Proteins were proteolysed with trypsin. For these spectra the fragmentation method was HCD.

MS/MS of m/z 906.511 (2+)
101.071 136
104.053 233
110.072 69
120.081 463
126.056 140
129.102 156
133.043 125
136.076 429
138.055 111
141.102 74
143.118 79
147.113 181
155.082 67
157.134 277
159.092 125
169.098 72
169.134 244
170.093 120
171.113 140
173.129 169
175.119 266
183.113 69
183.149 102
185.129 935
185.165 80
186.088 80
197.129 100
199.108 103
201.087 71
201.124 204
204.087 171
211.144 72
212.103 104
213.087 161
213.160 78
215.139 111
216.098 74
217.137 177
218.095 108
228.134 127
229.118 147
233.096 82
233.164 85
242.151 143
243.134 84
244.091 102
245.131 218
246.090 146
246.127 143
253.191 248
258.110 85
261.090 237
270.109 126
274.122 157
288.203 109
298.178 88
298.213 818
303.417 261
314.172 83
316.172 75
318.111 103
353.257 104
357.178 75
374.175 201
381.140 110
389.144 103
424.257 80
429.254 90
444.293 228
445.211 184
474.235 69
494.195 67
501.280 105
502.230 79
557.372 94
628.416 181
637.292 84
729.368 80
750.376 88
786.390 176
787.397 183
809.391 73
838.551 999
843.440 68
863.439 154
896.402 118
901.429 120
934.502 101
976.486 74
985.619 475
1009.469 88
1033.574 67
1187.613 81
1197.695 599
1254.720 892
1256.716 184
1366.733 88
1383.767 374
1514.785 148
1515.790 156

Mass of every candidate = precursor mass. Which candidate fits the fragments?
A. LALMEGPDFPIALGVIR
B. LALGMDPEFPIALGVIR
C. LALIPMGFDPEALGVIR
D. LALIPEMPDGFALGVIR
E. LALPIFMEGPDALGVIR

LALMEGPDFPIALGVIR, listed as A.

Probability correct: 99%
Peak assignments: [(104.053, "imm M"), (120.081, "imm F"), (143.118, "int LG-CO"), (155.082, "int GP"), (157.134, "a2"), (171.113, "int LG"), (175.119, "y1"), (183.149, "int PI-CO"), (185.129, "b2"), (185.165, "int VI-CO"), (211.144, "int PI"), (213.087, "int PD"), (213.160, "int VI"), (217.137, "int LM-CO"), (233.096, "int ME-CO"), (242.151, "int ALG"), (245.131, "int LM"), (261.090, "int ME"), (270.109, "int GPD"), (288.203, "y2"), (298.213, "b3"), (316.172, "int ALM"), (318.111, "int MEG"), (374.175, "int LME"), (429.254, "b4"), (444.293, "y4"), (445.211, "int ALME"), (557.372, "y5"), (628.416, "y6"), (809.391, "b8-H2O"), (838.551, "y8"), (985.619, "y9"), (1197.695, "y11"), (1254.720, "y12"), (1366.733, "y13-NH3"), (1383.767, "y13")]